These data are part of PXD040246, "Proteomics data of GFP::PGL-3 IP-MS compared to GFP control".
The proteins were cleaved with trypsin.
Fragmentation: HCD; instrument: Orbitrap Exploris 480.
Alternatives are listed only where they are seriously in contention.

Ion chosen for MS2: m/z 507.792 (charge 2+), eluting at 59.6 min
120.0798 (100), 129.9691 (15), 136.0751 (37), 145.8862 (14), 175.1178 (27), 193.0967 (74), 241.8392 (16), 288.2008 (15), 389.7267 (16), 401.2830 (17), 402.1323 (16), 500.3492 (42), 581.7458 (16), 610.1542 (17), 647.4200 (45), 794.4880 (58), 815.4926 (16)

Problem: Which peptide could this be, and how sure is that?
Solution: GYFFVLLR
Estimated probability: 99%
Next best: nothing close

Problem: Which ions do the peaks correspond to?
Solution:
- 120.0798: imm(F)
- 136.0751: imm(Y)
- 175.1178: y1
- 193.0967: a2
- 288.2008: y2
- 401.2830: y3
- 500.3492: y4
- 647.4200: y5
- 794.4880: y6

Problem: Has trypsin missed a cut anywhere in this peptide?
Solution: No site was missed.

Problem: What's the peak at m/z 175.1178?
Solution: At m/z 175.1178: y1, corresponding to the last residue (R), charge 1+.

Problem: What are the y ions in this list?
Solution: y1, y2, y3, y4, y5 and y6.